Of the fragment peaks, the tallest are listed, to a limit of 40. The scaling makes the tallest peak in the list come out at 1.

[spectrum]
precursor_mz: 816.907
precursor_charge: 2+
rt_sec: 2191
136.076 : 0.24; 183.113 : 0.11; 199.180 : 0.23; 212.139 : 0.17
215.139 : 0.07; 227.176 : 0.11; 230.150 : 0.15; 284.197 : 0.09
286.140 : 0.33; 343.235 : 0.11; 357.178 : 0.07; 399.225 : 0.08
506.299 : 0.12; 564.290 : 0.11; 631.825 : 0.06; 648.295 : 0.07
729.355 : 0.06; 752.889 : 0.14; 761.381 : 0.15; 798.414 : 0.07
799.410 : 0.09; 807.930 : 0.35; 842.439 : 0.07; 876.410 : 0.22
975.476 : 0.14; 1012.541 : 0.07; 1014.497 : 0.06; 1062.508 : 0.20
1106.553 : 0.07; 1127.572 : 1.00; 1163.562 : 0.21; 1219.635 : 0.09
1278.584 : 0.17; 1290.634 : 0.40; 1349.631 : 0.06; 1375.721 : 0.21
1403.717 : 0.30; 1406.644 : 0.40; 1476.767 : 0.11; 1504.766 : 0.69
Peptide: ILGADTSVDLE[Carbamidomethyl]ETGR
How sure: unlikely, 35%
Could also be: ILGADTSVDLEE[Carbamidomethyl]TGR [unlikely, 35%]
The site of the modification is ambiguous.
Measured neutral mass: 1631.799 Da
Fragment assignments for the first candidate: 1406.644 = y13, 199.180 = a2, 876.410 = y7, 1163.562 = y10, 1062.508 = y9, 1278.584 = y11, 761.381 = y6, 975.476 = y8, 227.176 = b2, 284.197 = b3, 648.295 = y5, 357.178 = int. LGAD, 1349.631 = y12

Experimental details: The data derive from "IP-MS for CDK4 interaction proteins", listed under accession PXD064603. The sample is from Homo sapiens. Sample details: strain: HEK-293T; material: cells; genotype: Flag empty vector; treatment: anti-Flag immunoprecipitation; time: 48 h after transfection; extract: Flag M2-agarose pull-down, SDS-PAGE. The peptides result from digestion with trypsin. The spectra come from Orbitrap Fusion Lumos, and fragmentation was by HCD.